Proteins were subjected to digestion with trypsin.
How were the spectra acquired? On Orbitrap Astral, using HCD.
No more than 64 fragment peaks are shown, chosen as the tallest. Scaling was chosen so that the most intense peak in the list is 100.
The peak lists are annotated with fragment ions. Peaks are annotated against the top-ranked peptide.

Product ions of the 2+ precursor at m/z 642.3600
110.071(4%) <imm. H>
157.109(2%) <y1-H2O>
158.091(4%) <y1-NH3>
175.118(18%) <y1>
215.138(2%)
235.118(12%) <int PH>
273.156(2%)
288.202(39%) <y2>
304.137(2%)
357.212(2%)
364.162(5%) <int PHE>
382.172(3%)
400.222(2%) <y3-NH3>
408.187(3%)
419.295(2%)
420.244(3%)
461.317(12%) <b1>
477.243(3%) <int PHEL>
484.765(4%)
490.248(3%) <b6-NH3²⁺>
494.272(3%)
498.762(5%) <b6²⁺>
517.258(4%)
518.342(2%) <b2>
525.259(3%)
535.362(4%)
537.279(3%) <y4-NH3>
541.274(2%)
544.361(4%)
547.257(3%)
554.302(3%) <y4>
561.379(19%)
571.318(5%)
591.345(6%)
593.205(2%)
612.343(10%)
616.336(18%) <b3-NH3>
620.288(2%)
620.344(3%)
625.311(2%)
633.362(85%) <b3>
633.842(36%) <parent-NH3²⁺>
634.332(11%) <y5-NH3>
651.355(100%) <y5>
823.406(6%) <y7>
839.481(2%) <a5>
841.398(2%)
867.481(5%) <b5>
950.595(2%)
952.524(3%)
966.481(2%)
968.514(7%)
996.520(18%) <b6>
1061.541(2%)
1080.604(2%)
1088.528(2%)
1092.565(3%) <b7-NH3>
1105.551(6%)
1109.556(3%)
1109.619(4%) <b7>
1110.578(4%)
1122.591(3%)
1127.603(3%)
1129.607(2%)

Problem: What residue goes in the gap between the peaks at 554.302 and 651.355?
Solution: The distance between the peaks is 97.053, which fits the residue mass of proline (P), 97.053.

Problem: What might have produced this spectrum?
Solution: [+304.2071]-RGDPHELR (prob. 99%)

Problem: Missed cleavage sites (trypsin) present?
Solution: The sequence shows 1: after R1.

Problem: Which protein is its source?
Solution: Electrogenic aspartate/glutamate antiporter SLC25A12, mitochondrial (SLC25A12, O75746), residues 10 to 17.